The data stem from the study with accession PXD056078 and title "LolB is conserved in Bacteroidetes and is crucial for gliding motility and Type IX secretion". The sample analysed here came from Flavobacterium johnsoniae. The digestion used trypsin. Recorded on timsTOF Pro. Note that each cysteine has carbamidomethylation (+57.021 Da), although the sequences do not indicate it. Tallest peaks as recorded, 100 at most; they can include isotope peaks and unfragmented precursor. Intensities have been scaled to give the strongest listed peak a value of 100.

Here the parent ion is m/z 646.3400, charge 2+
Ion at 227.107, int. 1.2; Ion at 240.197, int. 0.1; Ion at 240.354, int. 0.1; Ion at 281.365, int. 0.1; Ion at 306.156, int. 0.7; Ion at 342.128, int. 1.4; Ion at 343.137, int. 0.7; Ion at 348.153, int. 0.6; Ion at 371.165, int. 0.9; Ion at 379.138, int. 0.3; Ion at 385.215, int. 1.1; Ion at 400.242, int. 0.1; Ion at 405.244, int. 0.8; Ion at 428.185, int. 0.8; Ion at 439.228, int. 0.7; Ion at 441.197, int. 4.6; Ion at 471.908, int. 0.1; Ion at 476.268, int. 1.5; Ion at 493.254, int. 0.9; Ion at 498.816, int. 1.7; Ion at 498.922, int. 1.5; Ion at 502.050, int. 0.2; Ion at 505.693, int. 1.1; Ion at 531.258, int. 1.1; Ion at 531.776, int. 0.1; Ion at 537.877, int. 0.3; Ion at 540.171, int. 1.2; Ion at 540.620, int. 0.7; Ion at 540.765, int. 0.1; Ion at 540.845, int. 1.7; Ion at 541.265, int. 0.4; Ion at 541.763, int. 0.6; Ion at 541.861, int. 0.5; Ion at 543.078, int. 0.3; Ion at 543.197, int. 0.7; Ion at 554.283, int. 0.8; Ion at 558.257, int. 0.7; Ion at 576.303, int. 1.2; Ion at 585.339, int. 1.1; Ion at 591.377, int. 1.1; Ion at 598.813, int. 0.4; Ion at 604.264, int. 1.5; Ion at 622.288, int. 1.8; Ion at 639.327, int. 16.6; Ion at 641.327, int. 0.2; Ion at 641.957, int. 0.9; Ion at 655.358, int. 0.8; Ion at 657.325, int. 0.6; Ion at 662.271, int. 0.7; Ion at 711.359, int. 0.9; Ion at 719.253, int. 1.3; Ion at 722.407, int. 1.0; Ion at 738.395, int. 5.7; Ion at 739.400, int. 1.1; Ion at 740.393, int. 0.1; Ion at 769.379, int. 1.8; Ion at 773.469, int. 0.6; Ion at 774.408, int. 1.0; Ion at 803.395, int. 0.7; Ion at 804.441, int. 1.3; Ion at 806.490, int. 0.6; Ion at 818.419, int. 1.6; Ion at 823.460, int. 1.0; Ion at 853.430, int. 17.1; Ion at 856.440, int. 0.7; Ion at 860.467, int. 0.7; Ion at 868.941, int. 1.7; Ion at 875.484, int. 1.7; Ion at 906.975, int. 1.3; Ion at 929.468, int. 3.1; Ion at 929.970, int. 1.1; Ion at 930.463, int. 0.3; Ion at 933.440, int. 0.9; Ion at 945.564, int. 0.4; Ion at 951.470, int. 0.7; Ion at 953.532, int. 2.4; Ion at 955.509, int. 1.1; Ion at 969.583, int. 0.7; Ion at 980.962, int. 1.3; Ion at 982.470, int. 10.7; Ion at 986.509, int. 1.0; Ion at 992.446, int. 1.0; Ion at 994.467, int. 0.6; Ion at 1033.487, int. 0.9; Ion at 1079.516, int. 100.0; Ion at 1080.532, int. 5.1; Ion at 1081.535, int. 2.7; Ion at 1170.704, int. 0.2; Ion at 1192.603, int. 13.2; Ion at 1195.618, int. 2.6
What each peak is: 306.156 y_2 +MR; 476.268 y_4 +AV; 639.327 y_5 +Y; 738.395 y_6 +V; 853.430 y_7 +D; 982.470 y_8 +E; 1079.516 y_9 +P; 1192.603 y_10 +L; 554.283 b_5; 986.509 b_9; 531.258 y_9-18^2; 342.128 int(PED); 441.197 int(PEDV); 604.264 int(PEDVY); 739.400 y_6 13C
Possible identities: {"VLPEDVYAVMR": 0.99}
PTMs: none | Explained intensity: 71% | Bonds covered: 8 of 10 | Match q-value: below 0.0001 | Neutral mass: 1290.665 Da | Residues whose order the peaks leave open: A8-V9, M10-R11